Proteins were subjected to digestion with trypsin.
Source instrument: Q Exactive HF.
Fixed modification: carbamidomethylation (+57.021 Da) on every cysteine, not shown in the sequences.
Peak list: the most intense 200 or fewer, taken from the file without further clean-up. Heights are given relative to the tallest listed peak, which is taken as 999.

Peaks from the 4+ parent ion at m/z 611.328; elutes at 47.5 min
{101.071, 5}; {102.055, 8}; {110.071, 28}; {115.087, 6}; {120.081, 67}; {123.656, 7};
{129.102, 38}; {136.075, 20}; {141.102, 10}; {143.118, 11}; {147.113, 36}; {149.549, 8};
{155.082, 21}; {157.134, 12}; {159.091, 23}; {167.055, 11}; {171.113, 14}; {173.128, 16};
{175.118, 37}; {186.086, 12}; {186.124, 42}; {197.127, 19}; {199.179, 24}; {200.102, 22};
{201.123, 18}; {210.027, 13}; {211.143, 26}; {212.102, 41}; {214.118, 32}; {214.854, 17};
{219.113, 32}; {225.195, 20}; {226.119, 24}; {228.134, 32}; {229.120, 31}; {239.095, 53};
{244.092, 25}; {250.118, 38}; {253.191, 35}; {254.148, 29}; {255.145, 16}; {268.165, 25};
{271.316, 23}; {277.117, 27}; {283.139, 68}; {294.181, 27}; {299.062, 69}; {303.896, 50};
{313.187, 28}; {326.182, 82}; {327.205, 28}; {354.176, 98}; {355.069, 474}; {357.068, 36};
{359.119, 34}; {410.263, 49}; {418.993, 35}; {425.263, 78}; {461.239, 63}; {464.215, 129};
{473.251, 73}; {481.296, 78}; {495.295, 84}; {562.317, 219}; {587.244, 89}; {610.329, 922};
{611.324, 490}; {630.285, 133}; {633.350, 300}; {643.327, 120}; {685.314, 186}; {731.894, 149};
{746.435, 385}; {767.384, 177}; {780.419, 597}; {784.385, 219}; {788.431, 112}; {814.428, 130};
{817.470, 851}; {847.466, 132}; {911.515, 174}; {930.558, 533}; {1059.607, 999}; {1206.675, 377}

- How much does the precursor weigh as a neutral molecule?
  The neutral mass is 2441.283 Da, from (m/z − 1.00728) × 4.

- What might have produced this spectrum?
    NVLDDGAVVPGGAAFEIALAHHLR 99%

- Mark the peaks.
  1059.607 is y9; 817.470 is y7; 780.419 is y15 2+; 930.558 is y8; 611.324 is precursor 4+; 746.435 is y6; 1206.675 is y10; 633.350 is y5; 562.317 is y4; 784.385 is b8; 685.314 is b7; 731.894 is y14 2+; 354.176 is internal PGGAA; 425.263 is y3; 283.139 is internal PGGA; 120.081 is immonium F; 461.239 is internal AFEI; 186.124 is a2; 212.102 is internal PGG; 175.118 is y1; 359.119 is internal DDGA; 219.113 is internal AF; 228.134 is internal GAV; 214.118 is b2; 254.148 is internal VPG; 327.205 is b3; 110.071 is immonium H; 277.117 is internal FE; 244.092 is internal DGA; 200.102 is internal GAA; 155.082 is internal PG; 197.127 is internal VP; 171.113 is internal AV; 186.086 is internal GGA; 143.118 is internal AV-CO; 102.055 is immonium E

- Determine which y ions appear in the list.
  y1, y3, y4, y5, y6, y7, y8, y9, y10, y14 and y15.

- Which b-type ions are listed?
  b2, b3, b7 and b8.